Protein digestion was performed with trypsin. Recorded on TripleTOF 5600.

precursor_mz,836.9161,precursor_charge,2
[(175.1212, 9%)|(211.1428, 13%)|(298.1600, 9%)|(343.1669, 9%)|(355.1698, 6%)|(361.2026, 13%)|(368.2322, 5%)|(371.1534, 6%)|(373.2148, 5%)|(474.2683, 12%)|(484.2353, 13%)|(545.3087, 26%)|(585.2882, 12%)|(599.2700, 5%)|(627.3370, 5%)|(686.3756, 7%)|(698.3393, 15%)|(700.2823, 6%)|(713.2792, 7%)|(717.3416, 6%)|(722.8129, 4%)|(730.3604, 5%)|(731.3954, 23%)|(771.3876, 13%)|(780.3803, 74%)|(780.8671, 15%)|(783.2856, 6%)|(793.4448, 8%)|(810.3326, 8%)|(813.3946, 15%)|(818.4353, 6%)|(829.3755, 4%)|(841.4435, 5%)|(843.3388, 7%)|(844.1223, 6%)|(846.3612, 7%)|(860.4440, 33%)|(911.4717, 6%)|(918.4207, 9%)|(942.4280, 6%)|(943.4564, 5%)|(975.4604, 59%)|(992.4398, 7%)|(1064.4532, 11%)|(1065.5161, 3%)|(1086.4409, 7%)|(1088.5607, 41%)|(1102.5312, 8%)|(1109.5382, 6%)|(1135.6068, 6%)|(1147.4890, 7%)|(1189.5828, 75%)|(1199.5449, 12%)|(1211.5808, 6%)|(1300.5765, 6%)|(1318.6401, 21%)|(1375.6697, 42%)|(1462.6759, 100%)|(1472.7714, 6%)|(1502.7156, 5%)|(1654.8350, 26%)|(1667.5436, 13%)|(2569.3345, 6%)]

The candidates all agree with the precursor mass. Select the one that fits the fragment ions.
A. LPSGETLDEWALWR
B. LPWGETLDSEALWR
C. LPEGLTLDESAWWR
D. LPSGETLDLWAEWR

A

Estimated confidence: secure, 99%
Annotation:
m/z 175.12: y1
m/z 211.14: b2
m/z 361.20: y2
m/z 371.15: int. PSGE
m/z 474.27: y3
m/z 484.24: b5
m/z 545.31: y4
m/z 585.29: b6
m/z 731.40: y5
m/z 771.39: y13-H2O++
m/z 780.38: y13++
m/z 813.39: b8
m/z 860.44: y6
m/z 942.43: b9
m/z 975.46: y7
m/z 1088.56: y8
m/z 1189.58: y9
m/z 1199.54: b11
m/z 1300.58: y10-H2O
m/z 1318.64: y10
m/z 1375.67: y11
m/z 1462.68: y12